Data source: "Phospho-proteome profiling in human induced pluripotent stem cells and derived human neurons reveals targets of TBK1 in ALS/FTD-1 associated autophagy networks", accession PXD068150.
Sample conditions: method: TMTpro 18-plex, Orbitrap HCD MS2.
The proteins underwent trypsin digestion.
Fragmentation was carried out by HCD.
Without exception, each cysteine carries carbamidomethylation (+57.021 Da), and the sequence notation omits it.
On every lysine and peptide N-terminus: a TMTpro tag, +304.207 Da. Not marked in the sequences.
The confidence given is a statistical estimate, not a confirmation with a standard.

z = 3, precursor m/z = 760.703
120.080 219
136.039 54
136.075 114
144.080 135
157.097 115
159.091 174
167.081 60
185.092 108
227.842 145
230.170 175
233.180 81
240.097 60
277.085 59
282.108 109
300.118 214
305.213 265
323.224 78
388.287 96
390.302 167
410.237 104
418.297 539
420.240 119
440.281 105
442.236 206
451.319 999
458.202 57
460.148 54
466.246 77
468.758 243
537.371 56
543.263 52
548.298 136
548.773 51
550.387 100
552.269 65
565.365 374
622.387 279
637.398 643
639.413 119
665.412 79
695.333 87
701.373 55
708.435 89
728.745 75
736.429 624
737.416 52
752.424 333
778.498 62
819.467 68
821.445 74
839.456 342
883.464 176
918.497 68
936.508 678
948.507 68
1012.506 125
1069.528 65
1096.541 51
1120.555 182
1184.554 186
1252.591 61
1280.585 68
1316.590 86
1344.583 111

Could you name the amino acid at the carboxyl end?
It is lysine (K).

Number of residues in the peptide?
Residue count: 14.

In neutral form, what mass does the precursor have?
2279.087 Da = 3 × (m/z − 1.00728).

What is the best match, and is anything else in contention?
{"LFGNM[Oxidation]EGDCPSDWK": 0.99}

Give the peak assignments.
y1 451.319, y2 637.398, y3 752.424, y4 839.456, y5 936.508, y5++ 468.758, y6 1096.541, y6++ 548.773, b1 418.297, b2 565.365, b3 622.387, b4 736.429, b5 883.464, b6 1012.506, b7 1069.528, b8 1184.554, b9 1344.583, y4-H2O 821.445, y5-H2O 918.497, b5-CH4SO 819.467, b6-CH4SO 948.507, b8-CH4SO 1120.555, b9-CH4SO 1280.585, a1 390.302, a2 537.371, a4 708.435, a9 1316.590, internal PS-CO 157.097, internal PS-H2O 167.081, internal PS 185.092, internal M[Oxidation]E 277.085, internal PSD-H2O 282.108, internal PSD 300.118, internal DCPS 460.148, F immonium 120.080, W immonium 159.091, whole tag 305.213

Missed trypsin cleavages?
No, none.

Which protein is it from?
Transferrin receptor protein 1 (TFRC, P02786), residues 345 to 358.